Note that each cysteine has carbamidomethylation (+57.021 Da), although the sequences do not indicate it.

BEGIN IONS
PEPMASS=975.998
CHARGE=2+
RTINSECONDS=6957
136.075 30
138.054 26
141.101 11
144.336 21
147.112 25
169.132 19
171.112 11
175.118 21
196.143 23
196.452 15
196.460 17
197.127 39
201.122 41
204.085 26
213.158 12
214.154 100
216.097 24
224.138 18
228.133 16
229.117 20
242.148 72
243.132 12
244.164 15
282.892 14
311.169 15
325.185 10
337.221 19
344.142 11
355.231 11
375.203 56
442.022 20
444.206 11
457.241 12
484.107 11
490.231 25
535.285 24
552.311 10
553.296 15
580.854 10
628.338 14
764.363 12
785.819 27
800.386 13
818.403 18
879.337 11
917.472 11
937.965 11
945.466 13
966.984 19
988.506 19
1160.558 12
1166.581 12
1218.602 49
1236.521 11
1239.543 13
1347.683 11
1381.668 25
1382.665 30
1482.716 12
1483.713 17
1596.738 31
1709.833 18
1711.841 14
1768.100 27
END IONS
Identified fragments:
136.075 imm. Y
147.112 y1
171.112 internal-AV
201.122 internal-TV
214.154 a2
216.097 internal-NT
224.138 b2-H2O
228.133 internal-IN
242.148 b2
337.221 b3-H2O
355.231 b3
375.203 y3
444.206 internal-QTVD
490.231 y4
552.311 b5-H2O
553.296 b5-NH3
800.386 y7-H2O
818.403 y7
917.472 y8
945.466 b8-H2O
966.984 precursor-H2O²⁺
988.506 y9
1218.602 y11
1381.668 y12
1382.665 y12 13C
1482.716 y13
1483.713 y13 13C
1596.738 y14
1709.833 y15
Interpretation: QIINTYTEAVQTVDPMK (very strong)
Mods: none; Theoretical neutral mass: 1949.9768 Da; Intensity explained: 57%; From protein: Pre-mRNA-splicing factor SYF1 (XAB2, A0A671XFX3); Protein positions: 395-411; Neutral mass: 1949.981 Da; Residues the ladder does not order: Q1-I2, T7-E8, Q11-V13, P15-M16

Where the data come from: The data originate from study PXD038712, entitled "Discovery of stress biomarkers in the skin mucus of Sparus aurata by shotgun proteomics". Material from Sparus aurata was analysed. Conditions of this sample: material: skin mucus; treatment: hypoxia. Digestion was done with trypsin. The instrument used was Q Exactive.